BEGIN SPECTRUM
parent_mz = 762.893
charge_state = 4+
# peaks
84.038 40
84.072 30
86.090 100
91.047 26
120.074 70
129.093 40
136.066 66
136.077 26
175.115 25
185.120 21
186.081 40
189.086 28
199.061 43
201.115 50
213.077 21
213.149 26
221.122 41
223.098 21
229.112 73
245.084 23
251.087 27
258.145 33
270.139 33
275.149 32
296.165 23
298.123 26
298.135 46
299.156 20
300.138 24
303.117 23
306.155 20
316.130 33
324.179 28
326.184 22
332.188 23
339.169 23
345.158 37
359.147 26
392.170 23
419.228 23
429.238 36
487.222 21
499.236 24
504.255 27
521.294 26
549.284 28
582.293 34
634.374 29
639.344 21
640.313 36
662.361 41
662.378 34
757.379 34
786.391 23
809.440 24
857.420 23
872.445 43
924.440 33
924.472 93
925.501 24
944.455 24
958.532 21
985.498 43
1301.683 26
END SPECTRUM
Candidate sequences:
  DTVLVDKDADLDLAASSIVYSAFGYSGQK	90%
PTMs: none | Share of listed intensity explained: 14% | Cleavages seen: 6 of 28 | Species: Bacillus subtilis | Precursor neutral mass: 3047.543 Da | Order taken from the database: D1-L4, V5-Y20, F23-G24, S26-K29
Labelled peaks:
immonium Y 136.08
a2 189.09
y4-H2O++ 201.12
y2-NH3 258.15
y4 419.23
b4 429.24
y5 582.29
y7 786.39
y8 857.42
y9 944.46

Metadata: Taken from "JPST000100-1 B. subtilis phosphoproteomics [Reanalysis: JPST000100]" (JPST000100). The sample was sourced from Bacillus subtilis. Conditions of this sample: extract: phosphopeptide enrichment. Protein digestion was performed with trypsin. Which instrument? TripleTOF 5600.